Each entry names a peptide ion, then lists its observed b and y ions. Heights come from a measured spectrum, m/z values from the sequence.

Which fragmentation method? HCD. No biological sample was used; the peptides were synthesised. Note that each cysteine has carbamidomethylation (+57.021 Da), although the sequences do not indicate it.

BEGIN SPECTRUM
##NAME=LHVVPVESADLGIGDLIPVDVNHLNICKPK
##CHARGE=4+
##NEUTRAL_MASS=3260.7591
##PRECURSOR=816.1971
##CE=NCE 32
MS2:
(147.113, 2) y1,
(244.166, 14) y2,
(251.150, 7) b2,
(273.674, 1) b5^2+,
(350.219, 17) b3,
(372.261, 3) y3,
(387.729, 2) b7^2+,
(431.245, 4) b8^2+,
(449.287, 26) b4,
(466.764, 1) b9^2+,
(511.945, 2) y13^3+,
(524.277, 8) b10^2+,
(532.291, 4) y4,
(546.340, 1) b5,
(580.819, 3) b11^2+,
(609.330, 12) b12^2+,
(611.840, 2) y10^2+,
(645.408, 9) b6,
(665.872, 3) b13^2+,
(669.353, 4) y11^2+,
(718.888, 1) y12^2+,
(751.896, 3) b15^2+,
(759.418, 10) y6,
(767.414, 100) y13^2+,
(774.451, 12) b7,
(797.429, 1) b23^3+,
(808.438, 3) b16^2+,
(823.956, 19) y14^2+,
(861.483, 3) b8,
(872.502, 4) y7,
(880.498, 9) y15^2+,
(932.520, 3) b9,
(938.011, 11) y16^2+,
(938.500, 8) y26^3+,
(966.522, 39) y17^2+,
(1004.546, 1) y28^3+,
(1009.561, 3) y8,
(1023.064, 6) y18^2+,
(1047.547, 30) b10,
(1051.575, 15) y19^2+,
(1108.117, 1) y20^2+,
(1123.604, 4) y9,
(1160.631, 5) b11,
(1165.630, 2) y21^2+,
(1217.652, 29) b12,
(1222.672, 3) y10,
(1330.737, 1) b13,
(1337.699, 3) y11,
(1436.768, 1) y12,
(1502.785, 2) b15,
(1533.821, 28) y13
END SPECTRUM

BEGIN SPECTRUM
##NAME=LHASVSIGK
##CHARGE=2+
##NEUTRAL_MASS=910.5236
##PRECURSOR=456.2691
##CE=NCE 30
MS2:
(147.113, 25) y1,
(204.134, 25) y2,
(251.150, 68) b2,
(317.218, 9) y3,
(322.187, 12) b3,
(399.727, 100) y8^2+,
(404.250, 10) y4,
(503.319, 4) y5,
(508.288, 5) b5,
(590.351, 15) y6,
(595.320, 9) b6,
(661.388, 76) y7,
(798.447, 4) y8
END SPECTRUM

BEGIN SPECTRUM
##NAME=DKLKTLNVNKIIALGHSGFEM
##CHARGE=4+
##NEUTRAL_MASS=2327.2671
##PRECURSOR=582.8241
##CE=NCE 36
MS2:
(150.058, 100) y1,
(244.129, 14) b2,
(279.101, 2) y2,
(350.224, 1) b6^2+,
(357.213, 12) b3,
(407.245, 1) b7^2+,
(423.263, 3) b11^3+,
(456.779, 3) b8^2+,
(460.957, 2) b12^3+,
(485.308, 4) b4,
(513.801, 3) b9^2+,
(577.848, 15) b10^2+,
(586.356, 2) b5,
(587.024, 5) b16^3+,
(616.035, 5) b17^3+,
(634.390, 19) b11^2+,
(635.042, 12) b18^3+,
(684.065, 5) b19^3+,
(690.932, 4) b12^2+,
(699.440, 3) b6,
(726.451, 4) b13^2+,
(727.079, 5) b20^3+,
(764.303, 2) y7,
(782.993, 1) b14^2+,
(811.504, 3) b15^2+,
(813.483, 3) b7,
(877.387, 1) y8,
(880.033, 1) b16^2+,
(912.551, 5) b8,
(948.424, 2) y9,
(952.060, 1) b18^2+,
(1026.594, 6) b9,
(1061.508, 1) y10,
(1154.689, 1) b10
END SPECTRUM

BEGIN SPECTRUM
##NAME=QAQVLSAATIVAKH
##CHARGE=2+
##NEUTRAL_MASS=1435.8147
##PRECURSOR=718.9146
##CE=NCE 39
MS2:
(156.077, 100) y1,
(200.103, 38) b2,
(284.172, 17) y2,
(328.162, 56) b3,
(355.209, 24) y3,
(427.230, 11) b4,
(454.277, 17) y4,
(540.314, 3) b5,
(567.361, 5) y5,
(668.409, 5) y6,
(698.383, 1) b7,
(739.446, 6) y7,
(810.483, 5) y8,
(897.515, 11) y9,
(1010.599, 9) y10,
(1109.668, 3) y11,
(1237.726, 1) y12
END SPECTRUM

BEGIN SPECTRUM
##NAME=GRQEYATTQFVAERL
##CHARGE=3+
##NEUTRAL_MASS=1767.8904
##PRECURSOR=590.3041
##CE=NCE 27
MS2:
(132.102, 20) y1,
(214.130, 2) b2,
(288.203, 7) y2,
(294.179, 4) y5^2+,
(353.169, 5) b6^2+,
(367.713, 6) y6^2+,
(403.693, 9) b7^2+,
(417.246, 15) y3,
(454.217, 6) b8^2+,
(471.231, 7) b4,
(488.283, 79) y4,
(518.246, 8) b9^2+,
(587.351, 85) y5,
(591.781, 15) b10^2+,
(634.294, 14) b5,
(705.331, 36) b6,
(734.420, 100) y6,
(778.391, 6) y13^2+,
(806.379, 32) b7,
(819.405, 7) b14^2+,
(862.478, 31) y7,
(907.427, 14) b8,
(963.526, 11) y8,
(1035.485, 29) b9,
(1064.573, 3) y9,
(1182.554, 8) b10
END SPECTRUM

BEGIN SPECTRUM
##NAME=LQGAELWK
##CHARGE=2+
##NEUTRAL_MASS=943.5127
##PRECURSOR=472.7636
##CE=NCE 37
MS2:
(147.113, 96) y1,
(242.150, 30) b2,
(299.171, 8) b3,
(333.192, 100) y2,
(446.276, 33) y3,
(575.319, 12) y4,
(646.356, 15) y5,
(703.377, 65) y6,
(831.436, 12) y7
END SPECTRUM

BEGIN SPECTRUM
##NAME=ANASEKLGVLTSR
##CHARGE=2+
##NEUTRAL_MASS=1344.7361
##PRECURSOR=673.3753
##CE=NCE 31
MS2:
(175.119, 13) y1,
(186.087, 38) b2,
(257.124, 19) b3,
(262.151, 6) y2,
(344.156, 7) b4,
(363.199, 12) y3,
(437.279, 10) y8^2+,
(473.199, 9) b5,
(476.283, 22) y4,
(501.801, 3) y9^2+,
(545.317, 19) y10^2+,
(575.351, 10) y5,
(580.835, 31) y11^2+,
(601.294, 5) b6,
(632.373, 100) y6,
(637.857, 22) y12^2+,
(714.378, 21) b7,
(745.457, 77) y7,
(771.400, 4) b8,
(870.468, 5) b9,
(873.552, 37) y8,
(983.552, 2) b10,
(1002.594, 23) y9,
(1084.600, 1) b11,
(1089.626, 23) y10,
(1160.663, 12) y11
END SPECTRUM

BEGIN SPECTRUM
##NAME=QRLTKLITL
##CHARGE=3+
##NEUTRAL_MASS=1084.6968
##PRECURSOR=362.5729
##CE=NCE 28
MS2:
(132.102, 100) y1,
(233.150, 37) y2,
(285.167, 8) b2,
(370.742, 36) b6^2+,
(398.251, 15) b3,
(427.285, 20) b7^2+,
(499.299, 26) b4,
(627.394, 39) b5,
(740.478, 31) b6
END SPECTRUM

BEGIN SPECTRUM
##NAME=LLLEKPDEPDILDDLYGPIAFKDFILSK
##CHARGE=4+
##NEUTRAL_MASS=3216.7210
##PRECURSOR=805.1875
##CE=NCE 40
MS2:
(147.113, 24) y1,
(227.175, 100) b2,
(234.145, 68) y2,
(340.259, 18) b3,
(347.229, 35) y3,
(425.755, 2) y7^2+,
(460.313, 9) y4,
(469.302, 16) b4,
(499.289, 2) y8^2+,
(534.808, 6) y9^2+,
(575.803, 4) b10^2+,
(591.350, 2) y10^2+,
(597.397, 6) b5,
(607.381, 13) y5,
(639.876, 15) y11^2+,
(652.356, 3) y17^3+,
(668.387, 22) y12^2+,
(722.408, 25) y6,
(749.919, 11) y13^2+,
(806.461, 4) y14^2+,
(850.503, 11) y7,
(863.974, 2) y15^2+,
(874.451, 2) y23^3+,
(921.488, 6) y16^2+,
(938.519, 14) b8,
(978.030, 4) y17^2+,
(997.572, 18) y8,
(1068.609, 22) y9,
(1150.599, 32) b10,
(1181.693, 4) y10,
(1263.683, 7) b11,
(1278.746, 13) y11,
(1335.767, 18) y12,
(1498.830, 7) y13
END SPECTRUM

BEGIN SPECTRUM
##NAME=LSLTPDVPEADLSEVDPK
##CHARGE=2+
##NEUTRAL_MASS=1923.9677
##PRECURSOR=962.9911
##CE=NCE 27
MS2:
(147.113, 6) y1,
(201.123, 28) b2,
(244.166, 28) y2,
(314.207, 35) b3,
(415.255, 38) b4,
(674.336, 9) y6,
(755.867, 40) y14^2+,
(787.420, 10) y7,
(806.391, 26) y15^2+,
(862.933, 10) y16^2+,
(902.447, 11) y8,
(1199.579, 100) y11,
(1298.647, 12) y12,
(1413.674, 10) y13,
(1510.727, 73) y14
END SPECTRUM